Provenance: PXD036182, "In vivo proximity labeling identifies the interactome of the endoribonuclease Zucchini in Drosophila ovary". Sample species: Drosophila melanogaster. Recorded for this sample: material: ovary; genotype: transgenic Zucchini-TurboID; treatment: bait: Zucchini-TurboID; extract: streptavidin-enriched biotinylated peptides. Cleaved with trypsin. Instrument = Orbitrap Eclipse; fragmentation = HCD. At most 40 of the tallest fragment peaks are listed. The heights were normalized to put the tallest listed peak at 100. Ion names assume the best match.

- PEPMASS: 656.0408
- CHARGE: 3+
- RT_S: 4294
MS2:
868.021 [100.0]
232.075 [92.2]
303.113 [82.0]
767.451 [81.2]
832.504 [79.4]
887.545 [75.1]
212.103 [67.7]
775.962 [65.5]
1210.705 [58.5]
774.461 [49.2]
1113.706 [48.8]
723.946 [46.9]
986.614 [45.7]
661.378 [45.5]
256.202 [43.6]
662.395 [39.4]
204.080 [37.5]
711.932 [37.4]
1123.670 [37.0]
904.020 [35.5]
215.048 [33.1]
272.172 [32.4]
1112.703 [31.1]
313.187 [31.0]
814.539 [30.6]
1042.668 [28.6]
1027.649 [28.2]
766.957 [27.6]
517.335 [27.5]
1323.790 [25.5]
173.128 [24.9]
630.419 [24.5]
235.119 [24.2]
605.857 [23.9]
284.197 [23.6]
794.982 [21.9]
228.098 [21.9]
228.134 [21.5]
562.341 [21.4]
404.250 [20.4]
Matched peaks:
a2 204.080
QV internal 228.134
b2 232.075
y2 272.172
b3 303.113
AIQ internal 313.187
y9²⁺ 562.341
y10²⁺ 605.857
y5 661.378
y11²⁺ 662.395
y12²⁺ 711.932
y13-H2O²⁺ 766.957
y13-NH3²⁺ 767.451
y6 774.461
y13²⁺ 775.962
y14²⁺ 832.504
y15²⁺ 868.021
y7 887.545
y8 986.614
y9 1123.670
y10 1210.705
y11 1323.790
Shortlist:
1) AC(cam)AIQVLSHVLLNFKPR | 99%
PTMs: carbamidomethylation on C2
Theoretical neutral mass: 1965.0982 Da
Mass error: +1.2 ppm
Share of listed intensity explained: 66%
Bonds covered: 12 of 16
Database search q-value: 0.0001